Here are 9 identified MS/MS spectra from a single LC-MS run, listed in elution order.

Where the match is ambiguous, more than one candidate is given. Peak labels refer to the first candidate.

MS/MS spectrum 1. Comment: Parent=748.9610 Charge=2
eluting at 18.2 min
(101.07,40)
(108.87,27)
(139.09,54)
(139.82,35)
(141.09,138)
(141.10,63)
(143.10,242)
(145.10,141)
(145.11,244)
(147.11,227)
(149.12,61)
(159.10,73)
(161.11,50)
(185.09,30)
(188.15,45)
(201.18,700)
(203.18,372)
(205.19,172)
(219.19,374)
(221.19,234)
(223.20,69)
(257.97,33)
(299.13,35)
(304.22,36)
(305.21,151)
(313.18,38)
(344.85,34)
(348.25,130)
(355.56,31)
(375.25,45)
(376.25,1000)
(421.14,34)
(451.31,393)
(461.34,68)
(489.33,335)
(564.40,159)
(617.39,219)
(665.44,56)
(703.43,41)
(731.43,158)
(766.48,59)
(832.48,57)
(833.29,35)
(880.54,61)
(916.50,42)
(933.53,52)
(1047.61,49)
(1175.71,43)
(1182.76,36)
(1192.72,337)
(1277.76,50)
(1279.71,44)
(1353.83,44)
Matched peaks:
- 451.31: y1
- 564.40: y2
- 665.44: y3
- 880.54: y5
- 376.25: b1
- 489.33: b2
- 617.39: b3
- 731.43: b4
- 832.48: b5
- 933.53: b6
- 916.50: b6-NH3
- 348.25: a1
- 461.34: a2
- 305.21: cleaved tag
Assignment: [iTRAQ8plex]-ALQNTTLK[iTRAQ8plex]
Conf.: fairly confident, 90%
Modifications: an iTRAQ 8-plex tag on the N-terminus and an iTRAQ 8-plex tag on K8; Precursor mass error: -7.3 ppm; Explained intensity: 40%; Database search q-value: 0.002

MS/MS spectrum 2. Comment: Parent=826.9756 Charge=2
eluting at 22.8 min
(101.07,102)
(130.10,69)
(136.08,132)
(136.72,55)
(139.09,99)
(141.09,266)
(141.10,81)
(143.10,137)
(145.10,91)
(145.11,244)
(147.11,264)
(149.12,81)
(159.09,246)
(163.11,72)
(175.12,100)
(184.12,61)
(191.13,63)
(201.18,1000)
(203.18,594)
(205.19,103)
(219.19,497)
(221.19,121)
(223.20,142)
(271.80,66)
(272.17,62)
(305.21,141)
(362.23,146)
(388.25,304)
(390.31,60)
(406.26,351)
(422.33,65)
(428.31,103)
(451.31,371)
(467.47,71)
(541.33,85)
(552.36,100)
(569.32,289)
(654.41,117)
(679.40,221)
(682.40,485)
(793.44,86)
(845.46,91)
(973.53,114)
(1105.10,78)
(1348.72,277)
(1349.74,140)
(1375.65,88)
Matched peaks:
- 451.31: y1
- 552.36: y2
- 406.26: b1
- 569.32: b2
- 682.40: b3
- 845.46: b4
- 973.53: b5
- 541.33: a2
- 654.41: a3
- 101.07: immonium Q
- 136.08: immonium Y
- 305.21: cleaved tag
Assignment: [iTRAQ8plex]-TYLYQQTK[iTRAQ8plex]
Conf.: confident, 99%
Modifications: an iTRAQ 8-plex tag on the N-terminus and an iTRAQ 8-plex tag on K8; Precursor mass error: -1.7 ppm; Explained intensity: 28%; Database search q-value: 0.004

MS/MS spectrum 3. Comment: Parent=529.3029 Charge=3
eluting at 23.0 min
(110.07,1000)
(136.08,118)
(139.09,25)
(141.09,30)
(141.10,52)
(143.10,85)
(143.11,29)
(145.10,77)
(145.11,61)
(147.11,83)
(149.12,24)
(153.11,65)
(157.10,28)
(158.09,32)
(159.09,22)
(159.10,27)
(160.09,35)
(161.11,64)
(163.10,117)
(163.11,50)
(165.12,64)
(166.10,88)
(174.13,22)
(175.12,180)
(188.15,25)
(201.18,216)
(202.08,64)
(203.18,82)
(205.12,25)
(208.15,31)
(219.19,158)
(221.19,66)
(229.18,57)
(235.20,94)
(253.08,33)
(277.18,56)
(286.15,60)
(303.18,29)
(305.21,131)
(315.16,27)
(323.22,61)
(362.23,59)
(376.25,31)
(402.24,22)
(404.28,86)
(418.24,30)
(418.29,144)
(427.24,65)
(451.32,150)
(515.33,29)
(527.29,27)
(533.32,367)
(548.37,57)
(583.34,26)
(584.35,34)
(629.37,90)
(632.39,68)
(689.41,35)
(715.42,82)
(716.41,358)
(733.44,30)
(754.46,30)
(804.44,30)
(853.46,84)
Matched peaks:
- 175.12: y1
- 303.18: y2
- 402.24: y3
- 515.33: y4
- 629.37: y5
- 716.41: y6
- 853.46: y7
- 427.24: y7++
- 527.29: y9++
- 418.29: b1
- 533.32: b2
- 632.39: b3
- 733.44: b4
- 158.09: y1-NH3
- 286.15: y2-NH3
- 418.24: y7-H2O++
- 715.42: b4-H2O
- 202.08: int. SN
- 315.16: int. SNL
- 110.07: immonium H
- 305.21: cleaved tag
Assignment: [iTRAQ8plex]-LDVTHSNLVQR
Conf.: confident, 99%
Modifications: an iTRAQ 8-plex tag on the N-terminus; Precursor mass error: -1.4 ppm; Explained intensity: 53%; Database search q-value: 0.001

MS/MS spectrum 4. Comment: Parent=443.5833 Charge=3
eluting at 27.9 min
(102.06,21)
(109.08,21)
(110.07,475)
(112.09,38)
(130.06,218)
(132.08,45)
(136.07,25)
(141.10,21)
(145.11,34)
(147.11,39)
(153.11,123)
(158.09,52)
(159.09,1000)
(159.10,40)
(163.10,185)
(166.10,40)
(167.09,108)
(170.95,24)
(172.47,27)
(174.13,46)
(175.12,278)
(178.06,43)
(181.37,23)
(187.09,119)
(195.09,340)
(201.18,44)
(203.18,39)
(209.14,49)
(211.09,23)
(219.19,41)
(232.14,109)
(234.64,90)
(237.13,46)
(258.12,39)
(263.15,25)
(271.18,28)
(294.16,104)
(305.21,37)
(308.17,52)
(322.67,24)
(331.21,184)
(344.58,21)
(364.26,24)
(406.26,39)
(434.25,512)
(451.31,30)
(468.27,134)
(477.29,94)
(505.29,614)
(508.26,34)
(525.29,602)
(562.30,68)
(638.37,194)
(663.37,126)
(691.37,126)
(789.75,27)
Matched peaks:
- 175.12: y1
- 232.14: y2
- 331.21: y3
- 468.27: y4
- 234.64: y4++
- 525.29: y5
- 263.15: y5++
- 638.37: y6
- 434.25: b1
- 505.29: b2
- 691.37: b3
- 158.09: y1-NH3
- 508.26: y5-NH3
- 406.26: a1
- 477.29: a2
- 663.37: a3
- 167.09: int. GH-CO
- 195.09: int. GH
- 209.14: int. HV-CO
- 237.13: int. HV
- 258.12: int. AW
- 294.16: int. GHV
- 308.17: int. IGH
- 102.06: immonium E
- 110.07: immonium H
- 112.09: immonium R-NH3
- 159.09: immonium W
- 305.21: cleaved tag
Assignment: [iTRAQ8plex]-EAWIGHVGR
Conf.: confident, 99%
Modifications: an iTRAQ 8-plex tag on the N-terminus; Precursor mass error: -1.7 ppm; Explained intensity: 79%; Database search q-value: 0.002

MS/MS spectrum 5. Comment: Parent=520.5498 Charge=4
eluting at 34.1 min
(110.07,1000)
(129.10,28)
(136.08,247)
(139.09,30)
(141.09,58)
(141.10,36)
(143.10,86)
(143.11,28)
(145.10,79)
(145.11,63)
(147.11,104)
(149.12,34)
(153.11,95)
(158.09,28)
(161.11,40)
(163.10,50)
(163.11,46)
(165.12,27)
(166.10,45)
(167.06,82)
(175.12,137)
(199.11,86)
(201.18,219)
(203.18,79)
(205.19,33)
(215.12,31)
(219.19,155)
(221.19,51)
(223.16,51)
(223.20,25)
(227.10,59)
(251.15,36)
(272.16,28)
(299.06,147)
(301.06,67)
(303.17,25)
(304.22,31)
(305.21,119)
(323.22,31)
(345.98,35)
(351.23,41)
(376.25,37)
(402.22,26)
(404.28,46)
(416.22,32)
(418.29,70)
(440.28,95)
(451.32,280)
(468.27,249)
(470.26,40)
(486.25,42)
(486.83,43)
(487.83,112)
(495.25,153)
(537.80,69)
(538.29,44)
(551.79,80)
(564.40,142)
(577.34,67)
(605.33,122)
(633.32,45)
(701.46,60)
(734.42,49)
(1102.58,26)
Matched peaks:
- 451.32: y1
- 564.40: y2
- 701.46: y3
- 351.23: y3++
- 468.27: b1
- 605.33: b2
- 303.17: b2++
- 416.22: b4++
- 495.25: b6++
- 1102.58: b7
- 551.79: b7++
- 633.32: b8++
- 486.25: b6-H2O++
- 440.28: a1
- 577.34: a2
- 199.11: int. PE-CO
- 223.16: int. LH-CO
- 227.10: int. PE
- 251.15: int. LH
- 272.16: int. TGL
- 110.07: immonium H
- 136.08: immonium Y
- 305.21: cleaved tag
Assignment: [iTRAQ8plex]-YHPETGLYLHIK[iTRAQ8plex]
Conf.: confident, 99%
Modifications: an iTRAQ 8-plex tag on the N-terminus and an iTRAQ 8-plex tag on K12; Precursor mass error: -3.5 ppm; Explained intensity: 55%; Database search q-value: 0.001

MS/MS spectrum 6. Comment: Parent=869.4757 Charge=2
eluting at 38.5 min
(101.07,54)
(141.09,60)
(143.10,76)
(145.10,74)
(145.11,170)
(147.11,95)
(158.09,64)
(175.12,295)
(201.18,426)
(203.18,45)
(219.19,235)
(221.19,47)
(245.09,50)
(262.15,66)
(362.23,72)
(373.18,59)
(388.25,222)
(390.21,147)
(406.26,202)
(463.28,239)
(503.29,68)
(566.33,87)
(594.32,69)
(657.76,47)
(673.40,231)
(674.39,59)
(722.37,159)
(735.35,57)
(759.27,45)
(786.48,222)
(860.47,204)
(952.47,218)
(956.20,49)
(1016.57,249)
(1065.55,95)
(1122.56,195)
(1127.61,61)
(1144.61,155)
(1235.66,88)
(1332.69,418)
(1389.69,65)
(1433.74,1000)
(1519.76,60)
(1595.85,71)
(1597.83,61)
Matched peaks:
- 175.12: y1
- 262.15: y2
- 390.21: y3
- 503.29: y4
- 673.40: y6
- 786.48: y7
- 1016.57: y9
- 1144.61: y10
- 1332.69: y12
- 406.26: b1
- 463.28: b2
- 594.32: b3
- 722.37: b4
- 952.47: b6
- 1065.55: b7
- 1122.56: b8
- 1235.66: b9
- 158.09: y1-NH3
- 373.18: y3-NH3
- 1127.61: y10-NH3
- 566.33: a3
- 860.47: parent-H2O++
- 101.07: immonium Q
Assignment: [iTRAQ8plex]-TGMQTEIGIIQSR
Conf.: confident, 99%
Modifications: an iTRAQ 8-plex tag on the N-terminus; Precursor mass error: -1.7 ppm; Explained intensity: 54%; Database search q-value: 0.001

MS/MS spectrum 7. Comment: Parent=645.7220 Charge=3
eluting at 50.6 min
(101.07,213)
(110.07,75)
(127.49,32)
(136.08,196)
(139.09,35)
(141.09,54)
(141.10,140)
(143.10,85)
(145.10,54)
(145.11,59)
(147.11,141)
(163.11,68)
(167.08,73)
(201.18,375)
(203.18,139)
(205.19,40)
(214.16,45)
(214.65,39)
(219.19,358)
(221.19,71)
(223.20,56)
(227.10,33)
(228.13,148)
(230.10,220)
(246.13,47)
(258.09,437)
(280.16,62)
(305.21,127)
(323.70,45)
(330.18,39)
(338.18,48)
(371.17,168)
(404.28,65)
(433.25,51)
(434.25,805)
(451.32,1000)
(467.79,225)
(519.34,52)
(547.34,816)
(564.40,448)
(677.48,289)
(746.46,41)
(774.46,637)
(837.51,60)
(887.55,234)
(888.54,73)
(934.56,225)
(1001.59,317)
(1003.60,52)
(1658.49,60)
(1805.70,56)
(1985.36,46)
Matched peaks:
- 451.32: y1
- 564.40: y2
- 677.48: y3
- 837.51: y4
- 934.56: y5
- 467.79: y5++
- 434.25: b1
- 547.34: b2
- 774.46: b4
- 887.55: b5
- 1001.59: b6
- 519.34: a2
- 746.46: a4
- 228.13: int. VQ
- 230.10: int. PC[Carbamidomethyl]-CO
- 258.09: int. PC[Carbamidomethyl]
- 371.17: int. PC[Carbamidomethyl]L
- 101.07: immonium Q
- 305.21: cleaved tag
Assignment: [iTRAQ8plex]-EIVQLNPC[Carbamidomethyl]LIK[iTRAQ8plex]
Conf.: confident, 99%
Modifications: an iTRAQ 8-plex tag on the N-terminus, carbamidomethylation on C8 and an iTRAQ 8-plex tag on K11; Precursor mass error: -2.2 ppm; Explained intensity: 70%; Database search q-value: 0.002

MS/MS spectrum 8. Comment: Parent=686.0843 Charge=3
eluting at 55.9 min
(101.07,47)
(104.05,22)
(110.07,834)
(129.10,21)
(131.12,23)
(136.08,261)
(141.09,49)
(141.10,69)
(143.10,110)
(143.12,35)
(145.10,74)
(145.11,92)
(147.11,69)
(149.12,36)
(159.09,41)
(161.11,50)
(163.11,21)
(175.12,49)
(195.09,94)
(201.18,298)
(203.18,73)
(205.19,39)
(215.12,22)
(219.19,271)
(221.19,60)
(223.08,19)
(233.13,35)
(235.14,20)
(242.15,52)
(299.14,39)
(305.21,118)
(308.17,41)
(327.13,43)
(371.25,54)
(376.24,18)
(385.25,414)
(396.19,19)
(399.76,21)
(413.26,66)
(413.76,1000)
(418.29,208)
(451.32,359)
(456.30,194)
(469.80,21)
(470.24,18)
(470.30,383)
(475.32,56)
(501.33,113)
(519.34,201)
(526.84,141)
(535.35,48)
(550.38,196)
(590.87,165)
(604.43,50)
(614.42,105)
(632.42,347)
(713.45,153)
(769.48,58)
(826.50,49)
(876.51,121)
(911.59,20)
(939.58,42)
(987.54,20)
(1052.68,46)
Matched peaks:
- 451.32: y1
- 550.38: y2
- 713.45: y3
- 876.51: y4
- 418.29: b1
- 519.34: b2
- 632.42: b3
- 769.48: b4
- 385.25: b4++
- 826.50: b5
- 413.76: b5++
- 939.58: b6
- 470.30: b6++
- 1052.68: b7
- 526.84: b7++
- 590.87: b8++
- 987.54: y5-NH3
- 501.33: b2-H2O
- 614.42: b3-H2O
- 376.24: b4-H2O++
- 604.43: a3
- 911.59: a6
- 195.09: int. HG
- 242.15: int. LQ
- 299.14: int. YY-CO
- 308.17: int. LHG
- 327.13: int. YY
- 101.07: immonium Q
- 110.07: immonium H
- 136.08: immonium Y
- 305.21: cleaved tag
Assignment: [iTRAQ8plex]-LTLHGLLQYYVK[iTRAQ8plex]
Conf.: confident, 99%
Modifications: an iTRAQ 8-plex tag on the N-terminus and an iTRAQ 8-plex tag on K12; Precursor mass error: -1.5 ppm; Explained intensity: 73%; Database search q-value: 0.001

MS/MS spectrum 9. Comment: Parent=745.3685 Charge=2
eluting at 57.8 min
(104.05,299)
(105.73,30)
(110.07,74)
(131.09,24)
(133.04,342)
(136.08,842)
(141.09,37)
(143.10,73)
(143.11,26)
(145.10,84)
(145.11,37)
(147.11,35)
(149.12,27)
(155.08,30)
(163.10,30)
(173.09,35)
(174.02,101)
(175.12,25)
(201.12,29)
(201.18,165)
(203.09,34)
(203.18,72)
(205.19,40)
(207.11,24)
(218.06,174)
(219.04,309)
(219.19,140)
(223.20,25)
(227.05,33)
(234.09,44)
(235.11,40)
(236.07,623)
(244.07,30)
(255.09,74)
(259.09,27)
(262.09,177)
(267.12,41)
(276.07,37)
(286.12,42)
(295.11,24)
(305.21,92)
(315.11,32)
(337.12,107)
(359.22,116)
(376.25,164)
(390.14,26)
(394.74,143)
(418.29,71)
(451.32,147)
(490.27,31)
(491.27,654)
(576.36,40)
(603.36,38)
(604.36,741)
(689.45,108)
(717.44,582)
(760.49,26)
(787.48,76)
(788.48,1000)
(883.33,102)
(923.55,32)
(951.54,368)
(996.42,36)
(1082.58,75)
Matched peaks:
- 236.07: y2
- 337.12: y3
- 376.25: b1
- 491.27: b2
- 604.36: b3
- 717.44: b4
- 788.48: b5
- 951.54: b6
- 1082.58: b7
- 218.06: y2-H2O
- 390.14: y4-H2O
- 576.36: a3
- 689.45: a4
- 155.08: int. AT-H2O
- 173.09: int. AT
- 203.09: int. MA
- 207.11: int. AY-CO
- 234.09: int. TC[Carbamidomethyl]-CO
- 235.11: int. AY
- 244.07: int. TC[Carbamidomethyl]-H2O
- 262.09: int. TC[Carbamidomethyl]
- 267.12: int. YM-CO
- 295.11: int. YM
- 104.05: immonium M
- 133.04: immonium C(cam)
- 136.08: immonium Y
- 305.21: cleaved tag
Assignment: [iTRAQ8plex]-ADLIAYMATC[Carbamidomethyl]G
Conf.: confident, 99%
Modifications: an iTRAQ 8-plex tag on the N-terminus and carbamidomethylation on C10; Precursor mass error: -2.3 ppm; Explained intensity: 73%; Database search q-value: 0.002

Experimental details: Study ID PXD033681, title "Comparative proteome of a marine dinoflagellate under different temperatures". The sample under study is from Prorocentrum donghaiense. Trizol protein extraction, reduction/alkylation, trypsin digestion, C18 desalting, iTRAQ 8-plex labelling, high-pH reversed-phase fractionation, nano-LC-MS/MS on a Q Exactive. Proteins were proteolysed with trypsin. Fragmentation: HCD; instrument: Q Exactive.